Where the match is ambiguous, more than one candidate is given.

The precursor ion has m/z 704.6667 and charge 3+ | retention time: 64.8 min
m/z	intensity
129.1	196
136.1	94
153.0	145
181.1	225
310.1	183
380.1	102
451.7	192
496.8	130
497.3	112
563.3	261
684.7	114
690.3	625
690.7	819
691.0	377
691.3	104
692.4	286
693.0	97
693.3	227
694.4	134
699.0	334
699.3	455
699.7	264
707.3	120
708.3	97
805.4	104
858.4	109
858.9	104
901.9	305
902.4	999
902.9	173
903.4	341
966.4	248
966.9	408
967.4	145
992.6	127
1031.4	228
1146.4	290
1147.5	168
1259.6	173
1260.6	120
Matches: {"[+43.0058]-HESGASIKIDEPLEGSEDR": "75%", "other": "25%"}
Precursor neutral mass: 2110.978 Da
Labelled peaks: 153.0 [a1], 181.1 [b1], 310.1 [b2], 380.1 [b3-NH3], 451.7 [y8 2+], 563.3 [y5], 692.4 [y6], 699.0 [parent-H2O 3+], 707.3 [b7-H2O], 805.4 [y7], 858.4 [y16 2+], 901.9 [y17 2+], 902.4 [y8], 966.9 [y18 2+], 1031.4 [y9], 1146.4 [y10], 1147.5 [y10 13C], 1259.6 [y11], 1260.6 [y11 13C]

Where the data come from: The sample was prepared from Homo sapiens. Proteolytic enzyme: trypsin. Mass spectrometer Orbitrap Fusion Lumos, fragmentation HCD. MS2 resolution: low (0.5 m/z tolerance).